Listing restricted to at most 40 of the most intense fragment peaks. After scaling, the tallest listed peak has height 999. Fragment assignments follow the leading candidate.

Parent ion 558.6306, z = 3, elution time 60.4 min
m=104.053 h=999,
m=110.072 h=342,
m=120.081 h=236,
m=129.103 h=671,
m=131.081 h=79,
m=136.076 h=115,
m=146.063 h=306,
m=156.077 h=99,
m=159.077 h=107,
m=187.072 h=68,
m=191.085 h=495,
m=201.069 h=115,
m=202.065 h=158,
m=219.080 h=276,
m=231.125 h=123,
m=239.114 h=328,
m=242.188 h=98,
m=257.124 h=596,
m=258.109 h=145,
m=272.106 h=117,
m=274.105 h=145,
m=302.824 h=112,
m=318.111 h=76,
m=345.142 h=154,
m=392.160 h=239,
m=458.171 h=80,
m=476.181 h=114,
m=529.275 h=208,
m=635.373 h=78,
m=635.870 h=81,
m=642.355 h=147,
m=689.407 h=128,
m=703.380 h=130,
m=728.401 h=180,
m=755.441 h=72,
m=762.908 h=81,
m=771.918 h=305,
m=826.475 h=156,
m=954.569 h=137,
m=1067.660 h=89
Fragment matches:
  257.124 y2 +HT
  529.275 y5 +GSK
  642.355 y6 +L
  755.441 y7 +L
  826.475 y8 +A
  954.569 y9 +K
  1067.660 y10 +L
  635.373 y12²⁺ +AM
  728.401 y14²⁺ +AD
  771.918 y15²⁺ +S
  219.080 b2 +MS
  476.181 b5 +ADA
  239.114 y2-H2O
  762.908 y15-H2O²⁺
  201.069 b2-H2O
  272.106 b3-H2O
  458.171 b5-H2O
  191.085 a2
  131.081 int(SA-CO)
  159.077 int(SA)
  187.072 int(AD)
  242.188 int(LK)
  258.109 int(ADA)
  274.105 int(SAD)
  318.111 int(DAM)
  345.142 int(SADA)
  104.053 immonium M
  110.072 immonium H
  635.870 y12²⁺ M+1
Candidate: MSADAMLKALLGSKHT
P(correct): 0.99
Mods: none
Elemental formula: C71H124N20O22S2
Precursor mass error: +3.5 ppm
Intensity explained: 72%
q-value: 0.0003
Protein match: Troponin I (B9VJM2)
Residues: 112-127
Neutral mass: 1672.870 Da
Residues the ladder does not order: A3-D4, G12-K14, H15-T16

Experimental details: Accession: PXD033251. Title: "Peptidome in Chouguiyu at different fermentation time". The material is from Siniperca chuatsi. The study profiles the peptidome of Chouguiyu, a traditional fermented mandarin fish, after 0, 4 and 8 days of fermentation, with three samples per time point. It aims to identify ACE inhibitory peptides, their precursor proteins, and the microbes whose proteases may form them. Conditions of this sample: material: fermented fish (Chouguiyu); treatment: spontaneous fermentation; time: 8 days fermentation; extract: peptide extract (0.01 M HCl, ethanol deproteinised). Protease: none. Acquisition details: instrument Q Exactive HF, fragmentation HCD.